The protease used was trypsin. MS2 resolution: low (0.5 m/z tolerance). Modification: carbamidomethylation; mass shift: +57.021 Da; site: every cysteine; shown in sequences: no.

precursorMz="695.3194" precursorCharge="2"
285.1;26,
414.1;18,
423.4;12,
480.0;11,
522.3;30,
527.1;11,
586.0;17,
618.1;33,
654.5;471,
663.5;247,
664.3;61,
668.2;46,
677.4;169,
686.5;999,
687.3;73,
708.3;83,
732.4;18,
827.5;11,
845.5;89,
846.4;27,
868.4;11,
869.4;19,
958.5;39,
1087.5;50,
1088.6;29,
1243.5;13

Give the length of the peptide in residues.
13 amino acid residues.

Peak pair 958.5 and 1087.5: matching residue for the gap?
Subtraction gives 129.0, which matches the residue mass of glutamate (E) (129.0).

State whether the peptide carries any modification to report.
Yes, report acetylation on the N-terminus and oxidation on M2.

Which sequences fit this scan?
(ac)-LM(ox)ELHGEGSSSGK
Match confidence: probable

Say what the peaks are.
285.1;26 b2-H2O,
414.1;18 b3-H2O,
423.4;12 unknown,
480.0;11 unknown,
522.3;30 y6,
527.1;11 unknown,
586.0;17 unknown,
618.1;33 y12^2,
654.5;471 unknown,
663.5;247 unknown,
664.3;61 unknown,
668.2;46 unknown,
677.4;169 unknown,
686.5;999 p-H2O^2,
687.3;73 unknown,
708.3;83 y8,
732.4;18 unknown,
827.5;11 unknown,
845.5;89 y9,
846.4;27 y9 M+1,
868.4;11 b7,
869.4;19 unknown,
958.5;39 y10,
1087.5;50 y11,
1088.6;29 y11 M+1,
1243.5;13 b12